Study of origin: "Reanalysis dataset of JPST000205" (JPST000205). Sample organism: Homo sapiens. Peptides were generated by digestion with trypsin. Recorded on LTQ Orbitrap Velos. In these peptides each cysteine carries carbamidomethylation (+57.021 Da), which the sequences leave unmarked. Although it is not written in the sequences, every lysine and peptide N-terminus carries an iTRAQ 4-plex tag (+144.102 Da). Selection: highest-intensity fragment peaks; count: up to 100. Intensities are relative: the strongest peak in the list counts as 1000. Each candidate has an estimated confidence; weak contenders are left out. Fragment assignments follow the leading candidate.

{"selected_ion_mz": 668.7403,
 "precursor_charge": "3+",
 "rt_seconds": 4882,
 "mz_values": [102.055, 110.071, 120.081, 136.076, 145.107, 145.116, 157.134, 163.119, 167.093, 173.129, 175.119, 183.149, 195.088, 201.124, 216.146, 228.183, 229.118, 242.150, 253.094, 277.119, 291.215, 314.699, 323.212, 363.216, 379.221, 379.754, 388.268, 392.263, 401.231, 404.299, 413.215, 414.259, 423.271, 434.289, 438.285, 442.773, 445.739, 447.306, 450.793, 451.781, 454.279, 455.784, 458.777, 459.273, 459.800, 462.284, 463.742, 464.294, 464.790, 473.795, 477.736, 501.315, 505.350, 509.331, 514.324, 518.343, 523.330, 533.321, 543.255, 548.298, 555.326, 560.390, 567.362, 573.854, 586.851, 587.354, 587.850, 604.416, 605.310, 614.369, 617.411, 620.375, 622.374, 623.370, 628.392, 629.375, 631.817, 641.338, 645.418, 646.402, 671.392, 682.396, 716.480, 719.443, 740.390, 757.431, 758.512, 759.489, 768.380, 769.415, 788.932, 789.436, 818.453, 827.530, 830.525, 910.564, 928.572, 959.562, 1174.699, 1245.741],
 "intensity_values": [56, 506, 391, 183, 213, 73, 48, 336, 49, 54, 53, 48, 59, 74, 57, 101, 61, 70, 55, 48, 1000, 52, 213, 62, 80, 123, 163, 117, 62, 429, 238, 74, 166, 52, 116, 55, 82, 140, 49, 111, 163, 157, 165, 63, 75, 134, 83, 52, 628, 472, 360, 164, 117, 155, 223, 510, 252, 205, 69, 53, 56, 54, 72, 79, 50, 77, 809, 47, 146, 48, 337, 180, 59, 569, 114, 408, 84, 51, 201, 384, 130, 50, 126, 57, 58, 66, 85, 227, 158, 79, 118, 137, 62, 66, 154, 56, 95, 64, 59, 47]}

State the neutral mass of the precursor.
(m/z − 1.00728) × 3 = 2003.199 Da.

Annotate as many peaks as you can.
291.22,y1 +K
404.30,y2 +L
518.34,y3 +N
646.40,y4 +Q
759.49,y5 +L
830.53,y6 +A
959.56,y7 +E
645.42,b3 +IKD
323.21,b3^2+
379.75,b4^2+ +L
423.27,b5^2+ +S
473.80,b6^2+ +T
523.33,b7^2+ +V
1174.70,b8 +E
587.85,b8^2+
1245.74,b9 +A
623.37,b9^2+
501.32,y3-17
629.38,y4-17
628.39,b3-17
314.70,b3-17^2+
827.53,b5-18
928.57,b6-18
464.79,b6-18^2+
514.32,b7-18^2+
614.37,b9-18^2+
671.39,b10-17^2+
173.13,LS-28 internal
201.12,LS internal
229.12,DL internal
242.15,LQ internal
102.06,imm(E)
145.11,whole tag

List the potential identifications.
IKDLSTVEALQNLK
Probability: 0.99

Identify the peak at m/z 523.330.
The peak at m/z 523.330 comes from b7^2+, that is, the first 7 residues (IKDLSTV), charge 2+.

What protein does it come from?
Acidic leucine-rich nuclear phosphoprotein 32 family member E (ANP32E, Q9BTT0), residues 100 to 113.